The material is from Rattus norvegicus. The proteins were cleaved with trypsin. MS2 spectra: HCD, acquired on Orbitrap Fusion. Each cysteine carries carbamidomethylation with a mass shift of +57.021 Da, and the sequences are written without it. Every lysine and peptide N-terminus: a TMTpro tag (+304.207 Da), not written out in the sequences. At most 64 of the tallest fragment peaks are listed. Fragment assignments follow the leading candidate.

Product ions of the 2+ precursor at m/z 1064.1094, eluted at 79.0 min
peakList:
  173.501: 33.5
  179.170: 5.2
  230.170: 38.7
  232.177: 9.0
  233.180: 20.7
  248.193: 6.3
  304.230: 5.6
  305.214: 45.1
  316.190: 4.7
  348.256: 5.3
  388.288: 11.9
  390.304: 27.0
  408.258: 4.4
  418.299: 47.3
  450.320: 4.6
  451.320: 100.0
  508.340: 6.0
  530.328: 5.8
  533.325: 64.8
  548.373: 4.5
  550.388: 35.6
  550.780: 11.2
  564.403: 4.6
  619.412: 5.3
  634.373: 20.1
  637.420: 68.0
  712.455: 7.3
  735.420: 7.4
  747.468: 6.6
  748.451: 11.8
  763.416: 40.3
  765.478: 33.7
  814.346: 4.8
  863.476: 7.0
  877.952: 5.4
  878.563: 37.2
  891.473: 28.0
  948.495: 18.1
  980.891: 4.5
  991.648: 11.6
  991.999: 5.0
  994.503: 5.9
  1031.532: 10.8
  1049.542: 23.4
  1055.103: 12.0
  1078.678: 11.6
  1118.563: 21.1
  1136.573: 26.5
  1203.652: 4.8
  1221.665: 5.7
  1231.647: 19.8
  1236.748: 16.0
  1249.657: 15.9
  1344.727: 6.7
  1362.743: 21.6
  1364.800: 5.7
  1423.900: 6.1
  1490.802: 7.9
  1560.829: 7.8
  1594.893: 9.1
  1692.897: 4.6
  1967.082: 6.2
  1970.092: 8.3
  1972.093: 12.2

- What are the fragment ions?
  whole tag = 305.214, a1 = 390.304, b1 = 418.299, y1 = 451.320, b2 = 533.325, y2 = 550.388, y3-H2O = 619.412, b3 = 634.373, y3 = 637.420, a4 = 735.420, y4-H2O = 747.468, y4-NH3 = 748.451, b4 = 763.416, y4 = 765.478, a5 = 863.476, y5 = 878.563, b5 = 891.473, b6 = 948.495, y6 = 991.648, b7-H2O = 1031.532, b7 = 1049.542, precursor-H2O^2 = 1055.103, y7 = 1078.678, b8-H2O = 1118.563, b8 = 1136.573, a9 = 1221.665, b9-H2O = 1231.647, y9 = 1236.748, b9 = 1249.657, b10-H2O = 1344.727, b10 = 1362.743, y10 = 1364.800, b11 = 1490.802, y12 = 1594.893, y13-NH3 = 1692.897

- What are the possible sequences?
  IDTEQGTSILQSVK (0.99)

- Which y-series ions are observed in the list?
  y1, y2, y3, y4, y5, y6, y7, y9, y10 and y12.

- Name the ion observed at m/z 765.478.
  The peak at m/z 765.478 belongs to y4, i.e. the last 4 residues (QSVK), charge 1+.